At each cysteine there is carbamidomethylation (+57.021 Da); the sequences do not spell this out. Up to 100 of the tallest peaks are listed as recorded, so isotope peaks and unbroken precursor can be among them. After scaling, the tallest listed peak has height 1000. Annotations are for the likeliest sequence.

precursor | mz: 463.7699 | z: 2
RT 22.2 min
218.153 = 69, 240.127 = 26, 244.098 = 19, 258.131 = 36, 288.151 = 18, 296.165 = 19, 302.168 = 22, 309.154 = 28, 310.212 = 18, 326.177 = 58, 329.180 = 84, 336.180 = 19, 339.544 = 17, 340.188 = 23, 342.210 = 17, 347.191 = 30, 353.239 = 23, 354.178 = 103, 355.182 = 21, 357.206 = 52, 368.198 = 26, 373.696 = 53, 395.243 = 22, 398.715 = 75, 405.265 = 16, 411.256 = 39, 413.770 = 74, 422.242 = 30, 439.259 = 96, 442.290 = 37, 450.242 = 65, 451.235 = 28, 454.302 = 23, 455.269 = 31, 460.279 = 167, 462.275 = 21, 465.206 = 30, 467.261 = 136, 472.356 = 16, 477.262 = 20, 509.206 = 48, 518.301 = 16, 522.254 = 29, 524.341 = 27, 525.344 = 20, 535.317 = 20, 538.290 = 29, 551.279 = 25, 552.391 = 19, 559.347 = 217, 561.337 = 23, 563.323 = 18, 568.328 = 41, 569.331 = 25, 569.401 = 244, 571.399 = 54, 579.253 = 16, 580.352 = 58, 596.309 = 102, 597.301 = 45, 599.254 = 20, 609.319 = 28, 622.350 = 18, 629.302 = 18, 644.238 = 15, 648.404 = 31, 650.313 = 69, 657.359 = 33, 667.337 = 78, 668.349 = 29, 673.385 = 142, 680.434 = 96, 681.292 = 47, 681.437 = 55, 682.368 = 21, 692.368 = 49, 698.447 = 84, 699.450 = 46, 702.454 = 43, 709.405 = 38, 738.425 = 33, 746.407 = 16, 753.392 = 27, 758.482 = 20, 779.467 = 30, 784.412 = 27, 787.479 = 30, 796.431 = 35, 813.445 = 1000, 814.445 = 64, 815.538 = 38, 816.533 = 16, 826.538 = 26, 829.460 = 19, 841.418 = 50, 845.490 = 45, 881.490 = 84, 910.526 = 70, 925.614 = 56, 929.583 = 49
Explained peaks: 218.153 -> y2+ +AK | 347.191 -> y3+ +E | 460.279 -> y4+ +I | 559.347 -> y5+ +V | 673.385 -> y6+ +N | 813.445 -> y8+ +GT[Dehydrated] | 368.198 -> b4+ | 467.261 -> b5+ +V | 580.352 -> b6+ +I | 329.180 -> y3-H2O+ | 738.425 -> y7-H2O+ | 796.431 -> y8-NH3+ | 398.715 -> y8-NH3++ | 450.242 -> b5-NH3+ | 563.323 -> b6-NH3+ | 692.368 -> b7-NH3+ | 354.178 -> int(GT[Dehydrated]NV) | 355.182 -> int(GT[Dehydrated]NV) M+1 | 814.445 -> y8+ M+1
Peptide matches:
1. LGT[Dehydrated]NVIEAK, probability 90%
PTMs: dehydration on T3
Molecular formula: C41H71N11O13
Monoisotopic mass: 925.5233 Da
Precursor error: +2.1 ppm
Matched intensity: 44%
Bonds covered: 6 of 8
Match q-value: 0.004
Neutral mass: 925.525 Da

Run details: The sample originates from Flavobacterium johnsoniae. The proteins were cleaved with trypsin. Instrument | timsTOF Pro.